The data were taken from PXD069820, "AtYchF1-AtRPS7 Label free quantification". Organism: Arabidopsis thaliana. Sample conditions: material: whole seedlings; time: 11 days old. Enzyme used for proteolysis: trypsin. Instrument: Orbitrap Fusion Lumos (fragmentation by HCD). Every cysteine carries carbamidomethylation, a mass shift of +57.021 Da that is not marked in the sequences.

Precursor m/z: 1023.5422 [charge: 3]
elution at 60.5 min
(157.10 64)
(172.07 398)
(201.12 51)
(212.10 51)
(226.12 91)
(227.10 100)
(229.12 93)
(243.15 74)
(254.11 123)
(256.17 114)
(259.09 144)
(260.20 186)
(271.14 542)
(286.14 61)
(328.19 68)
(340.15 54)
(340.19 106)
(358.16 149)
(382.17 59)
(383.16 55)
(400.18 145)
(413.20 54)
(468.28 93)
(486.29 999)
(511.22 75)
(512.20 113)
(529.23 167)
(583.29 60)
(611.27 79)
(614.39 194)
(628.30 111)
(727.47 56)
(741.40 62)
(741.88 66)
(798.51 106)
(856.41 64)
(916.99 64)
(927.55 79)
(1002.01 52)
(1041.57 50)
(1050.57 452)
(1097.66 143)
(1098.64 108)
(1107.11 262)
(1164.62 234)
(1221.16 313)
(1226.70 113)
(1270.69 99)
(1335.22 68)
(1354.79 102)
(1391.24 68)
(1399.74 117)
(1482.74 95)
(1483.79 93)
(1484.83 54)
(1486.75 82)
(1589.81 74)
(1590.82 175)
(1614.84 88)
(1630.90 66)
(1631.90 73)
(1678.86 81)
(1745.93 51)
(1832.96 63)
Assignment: NGVEEVLDLGPLSDFEKEGLEALKPELK (99%)
Precursor mass error: +2.7 ppm | Matched intensity: 84% | Bond coverage: 20 of 27 | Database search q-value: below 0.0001 | Precursor neutral mass: 3067.605 Da | Order taken from the database: N1-G2, G10-L12, F15-E16, G19-L20, P25-E26, L27-K28
Explained peaks: 260.20 is y2, 486.29 is y4, 614.39 is y5, 727.47 is y6, 798.51 is y7, 927.55 is y8, 1097.66 is y10, 1226.70 is y11, 1354.79 is y12, 1630.90 is y14, 1745.93 is y15, 1832.96 is y16, 916.99 is y16(2+), 1050.57 is y19(2+), 1107.11 is y20(2+), 1164.62 is y21(2+), 1221.16 is y22(2+), 1270.69 is y23(2+), 1335.22 is y24(2+), 1399.74 is y25(2+), 172.07 is b2, 271.14 is b3, 400.18 is b4, 529.23 is b5, 628.30 is b6, 856.41 is b8, 468.28 is y4-18, 1041.57 is y19-18(2+), 1391.24 is y25-17(2+), 254.11 is b3-17, 382.17 is b4-18, 383.16 is b4-17, 511.22 is b5-18, 512.20 is b5-17, 611.27 is b6-17, 243.15 is a3, 157.10 is int. GV, 201.12 is int. LS, 227.10 is int. PE, 229.12 is int. VE, 259.09 is int. EE, 286.14 is int. GVE, 328.19 is int. VLD, 340.15 is int. VEE-18, 340.19 is int. PEL, 358.16 is int. VEE, 413.20 is int. PLSD, 1631.90 is y14+i